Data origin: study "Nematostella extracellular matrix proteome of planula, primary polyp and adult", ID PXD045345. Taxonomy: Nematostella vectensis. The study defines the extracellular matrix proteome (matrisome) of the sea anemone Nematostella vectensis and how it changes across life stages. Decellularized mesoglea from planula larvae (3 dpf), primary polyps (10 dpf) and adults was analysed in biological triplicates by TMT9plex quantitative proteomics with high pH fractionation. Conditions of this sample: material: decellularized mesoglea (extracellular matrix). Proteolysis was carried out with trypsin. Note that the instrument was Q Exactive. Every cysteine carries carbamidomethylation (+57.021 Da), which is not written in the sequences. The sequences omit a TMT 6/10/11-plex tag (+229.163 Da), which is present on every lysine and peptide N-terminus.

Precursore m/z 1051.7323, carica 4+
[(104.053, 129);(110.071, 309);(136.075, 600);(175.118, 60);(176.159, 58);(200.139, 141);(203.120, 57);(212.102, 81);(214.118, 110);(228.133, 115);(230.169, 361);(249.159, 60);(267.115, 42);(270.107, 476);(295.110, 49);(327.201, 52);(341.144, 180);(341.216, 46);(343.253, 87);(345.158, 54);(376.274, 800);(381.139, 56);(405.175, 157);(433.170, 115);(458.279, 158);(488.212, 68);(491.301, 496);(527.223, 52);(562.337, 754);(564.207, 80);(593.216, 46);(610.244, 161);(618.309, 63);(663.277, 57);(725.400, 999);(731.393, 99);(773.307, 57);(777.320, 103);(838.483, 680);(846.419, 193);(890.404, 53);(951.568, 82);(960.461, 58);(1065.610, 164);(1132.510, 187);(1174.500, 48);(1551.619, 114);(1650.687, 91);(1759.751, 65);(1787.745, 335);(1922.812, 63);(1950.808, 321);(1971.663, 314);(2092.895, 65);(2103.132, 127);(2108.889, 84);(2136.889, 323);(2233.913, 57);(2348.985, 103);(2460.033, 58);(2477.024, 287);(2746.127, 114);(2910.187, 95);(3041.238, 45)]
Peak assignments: 376.274 [y1 +K], 491.301 [y2 +D], 562.337 [y3 +A], 725.400 [y4 +Y], 838.483 [y5 +L], 951.568 [y6 +I], 1065.610 [y7 +N], 343.253 [b1 +I], 458.279 [b2 +D], 618.309 [b3 +C], 731.393 [b4 +I], 846.419 [b5 +D], 960.461 [b6 +N], 1132.510 [b8 +GD], 1551.619 [b12], 1650.687 [b13 +V], 1787.745 [b14 +H], 1950.808 [b15 +Y], 2136.889 [b16 +W], 1174.500 [b18²⁺ +PN], 2477.024 [b19 +E], 2746.127 [b22 +PGD], 1922.812 [y31-NH3²⁺], 1759.751 [a14], 2108.889 [a16], 200.139 [int. NI-CO], 212.102 [int. PN], 214.118 [int. VN], 228.133 [int. NI], 267.115 [int. YM-CO], 270.107 [int. PGD], 295.110 [int. YM], 327.201 [int. VNI], 341.144 [int. PNE], 341.216 [int. NIL], 345.158 [int. MVN], 433.170 [int. PGDY], 527.223 [int. WPNE], 564.207 [int. PGDYM], 610.244 [int. PNEPGD], 663.277 [int. PGDYMV], 104.053 [imm M], 110.071 [imm H], 136.075 [imm Y], 230.169 [whole tag]
Peptide matches:
1) IDCIDNGDGSCDVHYWPNEPGDYMVNILYADK: near certain
Modified residues: only the fixed ones
Chemical formula: C178[13C]8H273N43[15N]2O60S3
Calculated monoisotopic mass: 4202.9066 Da
Share of listed intensity explained: 86%
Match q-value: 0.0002
From protein: Calponin-homology (CH) domain-containing protein (NEMVEDRAFT_v1g239614, A7RNL3)
Protein positions: 1239-1270
Neutral mass: 4202.900 Da
Order taken from the database: G7-D8, G9-D12, P17-N18, P20-D22, Y23-V25